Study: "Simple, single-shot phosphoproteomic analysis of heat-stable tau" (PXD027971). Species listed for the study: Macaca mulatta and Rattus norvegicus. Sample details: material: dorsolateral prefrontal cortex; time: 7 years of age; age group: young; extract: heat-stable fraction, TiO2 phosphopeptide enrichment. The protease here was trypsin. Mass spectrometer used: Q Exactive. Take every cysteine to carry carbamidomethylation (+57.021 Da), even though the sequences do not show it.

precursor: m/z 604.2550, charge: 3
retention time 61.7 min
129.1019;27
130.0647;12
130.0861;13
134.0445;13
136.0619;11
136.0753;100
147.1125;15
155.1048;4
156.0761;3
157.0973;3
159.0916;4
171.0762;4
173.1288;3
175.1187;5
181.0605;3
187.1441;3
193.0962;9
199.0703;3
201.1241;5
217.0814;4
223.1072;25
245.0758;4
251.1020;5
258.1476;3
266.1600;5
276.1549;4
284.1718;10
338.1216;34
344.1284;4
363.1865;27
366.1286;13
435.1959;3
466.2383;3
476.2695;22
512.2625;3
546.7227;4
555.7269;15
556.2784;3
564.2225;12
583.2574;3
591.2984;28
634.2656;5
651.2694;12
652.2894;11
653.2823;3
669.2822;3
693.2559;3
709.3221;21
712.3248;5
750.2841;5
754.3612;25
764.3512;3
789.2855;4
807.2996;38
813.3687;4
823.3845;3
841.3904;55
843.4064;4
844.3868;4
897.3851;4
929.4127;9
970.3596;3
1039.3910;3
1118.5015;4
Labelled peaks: y(1)-H2O+ (129.10), y(1)-NH3+ (130.09), imm Y (136.08), y(1)+ (147.11), IS-CO internal (173.13), SE-H2O internal (199.07), IS internal (201.12), SE internal (217.08), YS-CO internal (223.11), YS internal (251.10), y(2)-H2O+ (258.15), y(2)+ (276.15), b(2)+ (338.12), y(3)+ (363.19), SYD internal (366.13), b(4)-H3PO4+ (466.24), y(4)+ (476.27), b(4)+ (564.22), y(5)+ (591.30), b(5)+ (693.26), b(7)-H3PO4+ (709.32), b(6)+ (750.28), y(6)+ (754.36), b(7)-H2O+ (789.29), b(7)+ (807.30), y(7)-H2O+ (823.38), y(7)+ (841.39), b(8)+ (970.36), b(9)-H2O+ (1039.39), y(10)+ (1118.50)
Match: RT(ph)PEEGGYSYDISEK
Assignment confidence: 0.99
Modifications: phosphorylation on T2; Chemical formula: C74H112N19O32P; Monoisotopic mass: 1809.7458 Da; Precursor error: -1.5 ppm; Backbone bonds with an ion: 12 of 14; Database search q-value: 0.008; Precursor neutral mass: 1809.743 Da; Specificity: one end was not made by the enzyme; Order not shown by the fragments: R1-T2, P3-E4